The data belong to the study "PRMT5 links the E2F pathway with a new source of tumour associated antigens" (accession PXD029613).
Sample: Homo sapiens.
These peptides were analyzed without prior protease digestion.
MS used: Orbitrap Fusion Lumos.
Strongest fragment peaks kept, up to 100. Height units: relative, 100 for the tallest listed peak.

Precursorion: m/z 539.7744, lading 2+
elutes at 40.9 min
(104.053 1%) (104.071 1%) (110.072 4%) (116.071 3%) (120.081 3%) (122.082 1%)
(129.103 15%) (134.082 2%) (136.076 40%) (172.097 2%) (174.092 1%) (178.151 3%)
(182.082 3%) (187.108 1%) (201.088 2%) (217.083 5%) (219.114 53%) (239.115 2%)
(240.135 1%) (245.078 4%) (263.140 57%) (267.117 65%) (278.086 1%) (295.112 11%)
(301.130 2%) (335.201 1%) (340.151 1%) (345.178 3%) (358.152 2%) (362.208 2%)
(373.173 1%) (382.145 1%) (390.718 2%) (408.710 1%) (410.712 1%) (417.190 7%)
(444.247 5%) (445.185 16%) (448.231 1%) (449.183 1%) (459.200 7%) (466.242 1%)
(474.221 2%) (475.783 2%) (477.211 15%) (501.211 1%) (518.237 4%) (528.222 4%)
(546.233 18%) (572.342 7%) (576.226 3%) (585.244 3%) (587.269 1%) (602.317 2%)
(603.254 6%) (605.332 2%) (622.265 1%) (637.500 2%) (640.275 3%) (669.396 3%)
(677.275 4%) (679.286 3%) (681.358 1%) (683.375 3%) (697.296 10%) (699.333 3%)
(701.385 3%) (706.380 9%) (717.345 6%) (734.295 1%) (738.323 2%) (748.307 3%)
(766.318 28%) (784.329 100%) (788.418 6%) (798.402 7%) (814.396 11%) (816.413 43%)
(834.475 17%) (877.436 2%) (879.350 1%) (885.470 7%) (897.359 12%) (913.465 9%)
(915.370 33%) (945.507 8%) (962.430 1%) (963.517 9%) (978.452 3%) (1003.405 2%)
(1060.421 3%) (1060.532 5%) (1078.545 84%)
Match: DEKTKDVPF, 0.99
Modified residues: none
Molecular formula: C48H75N11O17
Theoretical neutral mass: 1077.5342 Da
Share of listed intensity explained: 35%
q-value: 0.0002
Precursor neutral mass: 1077.534 Da
Stretches of unproven order: none
Peak assignments:
ion	m/z
precursor	1078.545
y2	263.140
b7	816.413
y7	834.475
y8	963.517
y6	706.380
b8	913.465
y8-H2O	945.507
a8	885.470
b7-H2O	798.402
b6	717.345
a7	788.418
a2	217.083
TKDV internal	444.247
b2	245.078
b6-H2O	699.333
a3	345.178
immonium F	120.081
b4	474.221
y5	605.332
y3	362.208
b5	602.317
b8-H2O²⁺	448.231
b3	373.173
b7²⁺	408.710
Another precursor seems to contribute: YMSGYHTGY (2+, m/z 539.72): y1 182.082, b2 295.112, y3 340.151, b3 382.145, y4 477.211, y5 640.275, y6 697.296, y7 784.329, b8 897.359, y8 915.370